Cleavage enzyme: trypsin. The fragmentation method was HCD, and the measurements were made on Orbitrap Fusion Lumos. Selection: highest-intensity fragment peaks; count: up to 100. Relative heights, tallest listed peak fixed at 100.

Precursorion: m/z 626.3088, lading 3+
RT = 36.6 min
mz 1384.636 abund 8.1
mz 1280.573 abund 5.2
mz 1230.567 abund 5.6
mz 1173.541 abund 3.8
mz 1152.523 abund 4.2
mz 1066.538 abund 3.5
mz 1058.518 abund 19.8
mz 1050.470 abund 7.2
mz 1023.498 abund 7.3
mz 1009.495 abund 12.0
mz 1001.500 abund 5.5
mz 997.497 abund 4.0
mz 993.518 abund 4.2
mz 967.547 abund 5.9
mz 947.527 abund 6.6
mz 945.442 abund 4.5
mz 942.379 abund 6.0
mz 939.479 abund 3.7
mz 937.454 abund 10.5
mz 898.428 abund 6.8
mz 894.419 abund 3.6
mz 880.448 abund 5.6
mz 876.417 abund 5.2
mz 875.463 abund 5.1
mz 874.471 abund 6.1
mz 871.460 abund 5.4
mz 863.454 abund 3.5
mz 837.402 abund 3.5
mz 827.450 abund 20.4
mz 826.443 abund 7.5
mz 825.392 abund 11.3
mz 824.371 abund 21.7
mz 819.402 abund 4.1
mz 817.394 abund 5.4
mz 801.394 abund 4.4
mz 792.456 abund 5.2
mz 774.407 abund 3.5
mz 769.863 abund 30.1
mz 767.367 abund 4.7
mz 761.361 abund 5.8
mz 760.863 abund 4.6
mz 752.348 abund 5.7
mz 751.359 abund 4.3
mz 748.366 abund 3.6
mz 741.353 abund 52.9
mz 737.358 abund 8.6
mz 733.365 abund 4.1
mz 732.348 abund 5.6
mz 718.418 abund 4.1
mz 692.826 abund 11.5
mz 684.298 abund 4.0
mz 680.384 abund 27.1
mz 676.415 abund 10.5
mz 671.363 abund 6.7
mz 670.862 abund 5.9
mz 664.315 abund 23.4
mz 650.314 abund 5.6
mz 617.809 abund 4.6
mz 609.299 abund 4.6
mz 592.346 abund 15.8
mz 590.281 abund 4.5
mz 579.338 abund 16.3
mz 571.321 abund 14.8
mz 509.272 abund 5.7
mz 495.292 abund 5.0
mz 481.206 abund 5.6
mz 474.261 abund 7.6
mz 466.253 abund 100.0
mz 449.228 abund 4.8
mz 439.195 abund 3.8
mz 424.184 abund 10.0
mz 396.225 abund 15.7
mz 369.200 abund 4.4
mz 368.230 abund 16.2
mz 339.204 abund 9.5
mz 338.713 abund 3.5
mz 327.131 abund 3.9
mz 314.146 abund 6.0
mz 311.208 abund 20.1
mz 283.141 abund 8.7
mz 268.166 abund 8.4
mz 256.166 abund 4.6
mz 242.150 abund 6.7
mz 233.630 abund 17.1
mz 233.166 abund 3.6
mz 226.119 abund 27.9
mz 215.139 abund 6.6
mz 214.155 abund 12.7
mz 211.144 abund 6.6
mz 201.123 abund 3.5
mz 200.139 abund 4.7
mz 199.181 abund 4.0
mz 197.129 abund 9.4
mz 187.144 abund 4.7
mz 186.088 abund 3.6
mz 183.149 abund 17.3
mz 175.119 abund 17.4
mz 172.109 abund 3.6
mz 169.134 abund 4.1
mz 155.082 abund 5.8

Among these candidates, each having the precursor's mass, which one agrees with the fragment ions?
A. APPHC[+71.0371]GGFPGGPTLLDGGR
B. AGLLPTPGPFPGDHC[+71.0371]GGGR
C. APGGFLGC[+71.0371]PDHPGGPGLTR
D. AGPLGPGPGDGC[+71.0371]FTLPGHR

D, AGPLGPGPGDGC[+71.0371]FTLPGHR. Matched b and y ions by option: 2 for A, 2 for B, 4 for C and 22 for D.

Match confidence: 90%
Ions assigned:
466.253 → y4
741.353 → y14++
769.863 → y15++
226.119 → b3
680.384 → y6
664.315 → y12++
827.450 → y7
311.208 → a4
1058.518 → y9
175.119 → y1
183.149 → internal PL-CO
233.630 → y4++
579.338 → y5
368.230 → a5
396.225 → b5
692.826 → y13++
424.184 → internal PGPGD
339.204 → b4
197.129 → internal TL-H2O
268.166 → internal GPL
1384.636 → y13
1050.470 → b12
215.139 → internal TL
211.144 → internal PL
155.082 → internal GP
761.361 → y15-H2O++ M+1
481.206 → internal PGPGDG
1230.567 → y11
732.348 → y14-H2O++
1001.500 → y8
817.394 → y16-H2O++
876.417 → b11
1280.573 → b14-H2O
449.228 → y4-NH3
187.144 → internal TL-CO
760.863 → y15-H2O++
369.200 → y3
801.394 → b10-H2O
819.402 → b10
327.131 → internal GPGD
1173.541 → y10